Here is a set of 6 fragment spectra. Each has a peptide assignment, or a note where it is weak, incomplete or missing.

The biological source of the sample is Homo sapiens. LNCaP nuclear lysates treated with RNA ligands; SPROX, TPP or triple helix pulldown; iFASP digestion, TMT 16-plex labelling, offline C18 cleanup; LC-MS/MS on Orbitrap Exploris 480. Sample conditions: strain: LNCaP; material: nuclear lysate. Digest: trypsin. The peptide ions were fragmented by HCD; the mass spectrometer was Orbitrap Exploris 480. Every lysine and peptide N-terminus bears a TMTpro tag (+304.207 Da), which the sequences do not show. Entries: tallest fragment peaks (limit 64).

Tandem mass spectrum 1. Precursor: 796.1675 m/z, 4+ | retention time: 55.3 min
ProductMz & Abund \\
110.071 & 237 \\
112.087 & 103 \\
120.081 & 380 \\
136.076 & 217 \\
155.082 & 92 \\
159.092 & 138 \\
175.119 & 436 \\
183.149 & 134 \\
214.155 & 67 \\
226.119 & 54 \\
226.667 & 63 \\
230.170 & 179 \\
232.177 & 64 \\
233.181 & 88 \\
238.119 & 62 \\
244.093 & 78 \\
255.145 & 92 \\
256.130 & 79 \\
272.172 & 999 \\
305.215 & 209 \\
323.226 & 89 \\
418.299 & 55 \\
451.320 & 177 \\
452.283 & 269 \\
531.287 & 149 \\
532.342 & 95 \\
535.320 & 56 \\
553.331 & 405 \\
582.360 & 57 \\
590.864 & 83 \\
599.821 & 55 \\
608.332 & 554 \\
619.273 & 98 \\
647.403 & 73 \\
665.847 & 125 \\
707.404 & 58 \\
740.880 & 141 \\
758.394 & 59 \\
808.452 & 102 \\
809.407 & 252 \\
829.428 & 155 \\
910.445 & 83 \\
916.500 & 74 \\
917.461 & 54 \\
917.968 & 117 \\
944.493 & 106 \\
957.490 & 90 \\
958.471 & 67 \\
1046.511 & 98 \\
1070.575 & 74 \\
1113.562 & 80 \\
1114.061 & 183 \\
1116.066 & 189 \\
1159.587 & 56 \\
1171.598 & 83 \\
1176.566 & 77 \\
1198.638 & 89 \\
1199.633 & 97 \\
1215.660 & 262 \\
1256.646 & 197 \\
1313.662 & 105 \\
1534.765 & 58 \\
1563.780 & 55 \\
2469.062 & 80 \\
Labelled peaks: 175.119: y1, 531.287: y4, 1046.511: y9, 1159.587: y10, 1256.646: y11, 829.428: y22(3+), 418.299: b1, 532.342: b2, 740.880: b10(2+), 809.407: b11(2+), 238.119: int TPG-H2O, 256.130: int TPG, 110.071: immonium H, 112.087: immonium R-NH3, 136.076: immonium Y, 305.215: tag ion
Leading candidate: LNYQTPGMRDHPPIPITDLADNIER picked at isotope +1 [0.90]

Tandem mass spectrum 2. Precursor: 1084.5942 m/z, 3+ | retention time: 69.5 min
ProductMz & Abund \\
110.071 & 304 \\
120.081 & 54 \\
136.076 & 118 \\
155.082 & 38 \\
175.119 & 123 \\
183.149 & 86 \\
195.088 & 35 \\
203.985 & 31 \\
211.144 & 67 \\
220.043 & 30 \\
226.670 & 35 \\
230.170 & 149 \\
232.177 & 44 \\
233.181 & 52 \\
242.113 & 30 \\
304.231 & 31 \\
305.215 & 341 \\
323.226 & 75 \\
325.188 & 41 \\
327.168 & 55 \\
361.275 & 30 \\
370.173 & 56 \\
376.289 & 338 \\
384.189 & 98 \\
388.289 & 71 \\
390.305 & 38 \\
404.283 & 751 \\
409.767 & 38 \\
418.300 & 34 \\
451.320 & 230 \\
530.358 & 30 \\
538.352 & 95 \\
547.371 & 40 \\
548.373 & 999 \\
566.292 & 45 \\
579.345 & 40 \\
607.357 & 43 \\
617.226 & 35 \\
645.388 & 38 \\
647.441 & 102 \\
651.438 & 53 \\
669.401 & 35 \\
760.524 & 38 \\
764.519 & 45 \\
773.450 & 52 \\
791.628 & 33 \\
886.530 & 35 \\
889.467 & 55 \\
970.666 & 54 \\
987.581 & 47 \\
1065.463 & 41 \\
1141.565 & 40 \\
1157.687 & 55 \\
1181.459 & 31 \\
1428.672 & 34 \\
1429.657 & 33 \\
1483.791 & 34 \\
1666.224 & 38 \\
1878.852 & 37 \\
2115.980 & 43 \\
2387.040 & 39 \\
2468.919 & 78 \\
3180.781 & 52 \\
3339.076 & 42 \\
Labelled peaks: 451.320: y1, 548.373: y2, 647.441: y3, 760.524: y4, 970.666: y6, 404.283: b1, 645.388: b4, 773.450: b5, 886.530: b6, 987.581: b7, 1157.687: b9, 376.289: a1, 530.358: a3, 155.082: int PG, 183.149: int PI-CO, 195.088: int HG, 211.144: int PI, 242.113: int PGS, 370.173: int PGSQ, 110.071: immonium H, 120.081: immonium F, 136.076: immonium Y, 305.215: tag ion
Leading candidate: VPGSQLTLGYMEEHGFTEPILVPK picked at isotope +1 [0.90]

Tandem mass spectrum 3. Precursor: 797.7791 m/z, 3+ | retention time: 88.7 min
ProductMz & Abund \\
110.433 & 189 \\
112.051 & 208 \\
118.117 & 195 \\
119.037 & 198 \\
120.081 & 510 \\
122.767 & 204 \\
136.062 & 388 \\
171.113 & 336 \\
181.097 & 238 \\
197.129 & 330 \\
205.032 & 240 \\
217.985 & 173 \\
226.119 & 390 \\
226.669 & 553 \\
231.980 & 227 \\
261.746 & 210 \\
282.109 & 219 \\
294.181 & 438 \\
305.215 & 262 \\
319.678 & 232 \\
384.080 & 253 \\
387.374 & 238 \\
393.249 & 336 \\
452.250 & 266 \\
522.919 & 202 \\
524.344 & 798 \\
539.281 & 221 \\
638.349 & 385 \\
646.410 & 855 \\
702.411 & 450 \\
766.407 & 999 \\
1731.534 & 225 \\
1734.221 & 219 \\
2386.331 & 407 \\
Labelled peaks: 524.344: y5, 452.250: b1, 539.281: b2, 638.349: b3, 766.407: b4, 702.411: b4-CH4SO, 294.181: int PPV, 393.249: int PPVV, 120.081: immonium F, 305.215: tag ion
Leading candidate: M(ox)SVQPTVSLGGFEITPPVVL [0.90]

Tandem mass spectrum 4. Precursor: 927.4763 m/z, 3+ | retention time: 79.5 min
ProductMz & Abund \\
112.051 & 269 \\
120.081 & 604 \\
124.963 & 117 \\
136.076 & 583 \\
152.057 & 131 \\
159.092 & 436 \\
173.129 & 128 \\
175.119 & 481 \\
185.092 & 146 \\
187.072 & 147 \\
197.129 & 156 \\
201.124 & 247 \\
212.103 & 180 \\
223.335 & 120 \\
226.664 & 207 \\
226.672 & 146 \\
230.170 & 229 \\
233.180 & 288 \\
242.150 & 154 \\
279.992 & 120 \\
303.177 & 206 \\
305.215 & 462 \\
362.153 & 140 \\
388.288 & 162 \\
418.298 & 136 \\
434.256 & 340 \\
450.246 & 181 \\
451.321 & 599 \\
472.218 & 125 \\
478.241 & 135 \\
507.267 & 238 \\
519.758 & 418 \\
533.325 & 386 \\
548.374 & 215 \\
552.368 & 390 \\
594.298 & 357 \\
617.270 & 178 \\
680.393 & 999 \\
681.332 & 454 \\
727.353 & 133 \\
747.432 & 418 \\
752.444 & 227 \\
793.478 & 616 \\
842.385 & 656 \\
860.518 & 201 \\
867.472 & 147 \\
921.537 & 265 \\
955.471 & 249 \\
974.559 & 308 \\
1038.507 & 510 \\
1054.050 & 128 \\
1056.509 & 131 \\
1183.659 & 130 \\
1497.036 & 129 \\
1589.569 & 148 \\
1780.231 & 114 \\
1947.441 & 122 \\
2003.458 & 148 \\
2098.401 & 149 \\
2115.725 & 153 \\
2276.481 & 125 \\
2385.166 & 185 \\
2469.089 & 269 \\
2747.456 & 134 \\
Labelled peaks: 451.321: y1, 552.368: y2, 752.444: y4, 867.472: y5, 434.256: b1, 533.325: b2, 680.393: b3, 793.478: b4, 921.537: b5, 120.081: immonium F, 159.092: immonium W, 305.215: tag ion
Leading candidate: EVFIQTLDDLTWM(ox)DAETK picked at isotope +1 [0.98]

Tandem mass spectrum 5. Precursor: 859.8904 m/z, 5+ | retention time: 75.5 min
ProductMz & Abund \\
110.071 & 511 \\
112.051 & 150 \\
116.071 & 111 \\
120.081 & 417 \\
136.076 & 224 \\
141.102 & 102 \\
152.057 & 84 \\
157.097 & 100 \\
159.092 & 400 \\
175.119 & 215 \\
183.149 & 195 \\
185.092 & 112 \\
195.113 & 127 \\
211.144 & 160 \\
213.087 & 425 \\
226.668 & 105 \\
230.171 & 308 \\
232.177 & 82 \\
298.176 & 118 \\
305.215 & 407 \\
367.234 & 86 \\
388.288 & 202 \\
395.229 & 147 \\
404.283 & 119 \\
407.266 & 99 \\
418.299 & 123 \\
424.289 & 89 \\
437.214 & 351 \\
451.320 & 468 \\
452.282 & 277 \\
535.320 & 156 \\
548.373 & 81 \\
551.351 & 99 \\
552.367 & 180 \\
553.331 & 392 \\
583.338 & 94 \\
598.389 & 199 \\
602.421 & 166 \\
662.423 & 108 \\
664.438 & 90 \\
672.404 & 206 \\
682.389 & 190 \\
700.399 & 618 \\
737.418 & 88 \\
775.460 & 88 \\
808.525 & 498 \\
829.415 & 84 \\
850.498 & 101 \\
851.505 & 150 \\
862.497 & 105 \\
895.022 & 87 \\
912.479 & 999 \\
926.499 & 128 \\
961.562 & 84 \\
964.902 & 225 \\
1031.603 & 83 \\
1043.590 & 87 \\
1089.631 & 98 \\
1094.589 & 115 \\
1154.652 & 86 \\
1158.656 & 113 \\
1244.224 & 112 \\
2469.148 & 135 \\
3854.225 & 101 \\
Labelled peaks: 451.320: y1, 598.389: y2, 808.525: y4, 1089.631: y14(2+), 452.282: b1, 553.331: b2, 700.399: b3, 912.479: b5, 850.498: y9-NH3(2+), 535.320: b2-H2O, 682.389: b3-H2O, 424.289: a1, 672.404: a3, 157.097: int GV, 183.149: int PL-CO, 185.092: int SP, 195.113: int PP, 211.144: int PL, 213.087: int PD, 298.176: int PLS, 367.234: int PVLG, 395.229: int PPLS, 407.266: int PPVL, 110.071: immonium H, 120.081: immonium F, 136.076: immonium Y, 305.215: tag ion
Leading candidate: FTFPDPPPLSPPVLGLHGVTFGYQGQKPLFK picked at isotope +1 [0.80]; alternatively FTFPDPPPLSPPVLGLHGVTFGYQGQ(deam)KPLFK [0.05]
The 1 Da shift has two readings: isotope or deamidation.

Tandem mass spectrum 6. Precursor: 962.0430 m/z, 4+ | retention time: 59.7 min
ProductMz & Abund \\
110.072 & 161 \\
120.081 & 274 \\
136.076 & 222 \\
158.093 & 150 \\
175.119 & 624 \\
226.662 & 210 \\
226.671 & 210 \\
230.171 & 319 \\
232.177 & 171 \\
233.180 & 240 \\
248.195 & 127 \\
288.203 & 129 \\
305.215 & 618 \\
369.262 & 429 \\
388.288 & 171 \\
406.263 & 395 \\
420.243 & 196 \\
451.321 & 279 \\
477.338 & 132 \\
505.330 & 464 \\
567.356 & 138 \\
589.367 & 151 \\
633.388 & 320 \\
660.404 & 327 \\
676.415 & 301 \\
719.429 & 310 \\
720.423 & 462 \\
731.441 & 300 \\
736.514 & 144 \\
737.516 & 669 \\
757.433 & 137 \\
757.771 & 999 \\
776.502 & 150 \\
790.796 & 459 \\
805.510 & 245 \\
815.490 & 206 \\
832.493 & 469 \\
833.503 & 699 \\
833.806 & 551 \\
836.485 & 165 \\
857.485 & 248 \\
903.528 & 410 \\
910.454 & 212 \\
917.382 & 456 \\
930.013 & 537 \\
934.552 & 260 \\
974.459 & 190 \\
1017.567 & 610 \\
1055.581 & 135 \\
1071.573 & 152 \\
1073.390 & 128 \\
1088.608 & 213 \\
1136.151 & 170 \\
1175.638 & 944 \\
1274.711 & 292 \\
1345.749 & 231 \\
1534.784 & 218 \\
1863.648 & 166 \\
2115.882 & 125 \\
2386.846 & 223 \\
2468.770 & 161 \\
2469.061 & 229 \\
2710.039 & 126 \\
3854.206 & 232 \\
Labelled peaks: 175.119: y1, 288.203: y2, 589.367: y5, 660.404: y6, 731.441: y7, 832.493: y8, 903.528: y9, 1017.567: y10, 1088.608: y11, 1175.638: y12, 1274.711: y13, 1345.749: y14, 737.516: b1, 369.262: b1(2+), 776.502: b6(2+), 676.415: b10(3+), 719.429: b11(3+), 1136.151: b12(2+), 757.771: b12(3+), 790.796: b13(3+), 833.806: b14(3+), 857.485: b15(3+), 158.093: y1-NH3, 1071.573: y11-NH3, 120.081: immonium F, 305.215: tag ion, 833.503: y8 iso1
Leading candidate: KPPKGMFLSQEDVEAVSANATAATTVLR picked at isotope +1 [0.99]